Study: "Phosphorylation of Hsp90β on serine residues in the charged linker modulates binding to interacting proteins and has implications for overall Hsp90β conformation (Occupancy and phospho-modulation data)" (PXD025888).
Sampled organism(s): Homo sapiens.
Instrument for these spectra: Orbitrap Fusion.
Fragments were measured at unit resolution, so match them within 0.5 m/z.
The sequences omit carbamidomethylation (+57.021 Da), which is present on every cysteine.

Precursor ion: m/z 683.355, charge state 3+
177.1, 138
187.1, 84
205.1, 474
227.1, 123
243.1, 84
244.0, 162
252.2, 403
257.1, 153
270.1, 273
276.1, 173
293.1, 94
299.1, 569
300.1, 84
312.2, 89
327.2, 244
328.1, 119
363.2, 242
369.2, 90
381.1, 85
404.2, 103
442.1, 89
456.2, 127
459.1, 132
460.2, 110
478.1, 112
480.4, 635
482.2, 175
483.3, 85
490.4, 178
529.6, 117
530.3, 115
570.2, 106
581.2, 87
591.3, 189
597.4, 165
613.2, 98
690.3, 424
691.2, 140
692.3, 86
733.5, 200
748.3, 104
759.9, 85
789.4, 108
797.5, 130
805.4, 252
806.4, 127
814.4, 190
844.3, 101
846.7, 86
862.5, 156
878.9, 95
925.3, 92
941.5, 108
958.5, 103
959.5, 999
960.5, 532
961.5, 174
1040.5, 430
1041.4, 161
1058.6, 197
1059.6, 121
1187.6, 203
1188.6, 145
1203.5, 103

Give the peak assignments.
270.1 [y2 +DK[+8.0142]], 369.2 [y3 +V], 482.2 [y4 +L], 597.4 [y5 +D], 299.1 [y5++], 733.5 [y6 +K[+8.0142]], 862.5 [y7 +E], 959.5 [y8 +P], 480.4 [y8++], 1058.6 [y9 +V], 1187.6 [y10 +E], 205.1 [b2 +FG], 276.1 [b3 +A], 404.2 [b4 +Q], 748.3 [b7 +QDT], 252.2 [y2-H2O], 941.5 [y8-H2O], 187.1 [b2-H2O], 177.1 [a2], 960.5 [y8 isotope], 1059.6 [y9 isotope], 1188.6 [y10 isotope]

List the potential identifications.
#1 FGAQQDTIEVPEK[+8.0142]DLVDK[+8.0142] (prob. 99%)

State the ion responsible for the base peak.
Peak at m/z 959.5, assigned y8: the last 8 residues (PEKDLVDK), charge 1+.

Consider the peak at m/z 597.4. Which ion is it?
At m/z 597.4: y5, corresponding to the last 5 residues (DLVDK), charge 1+.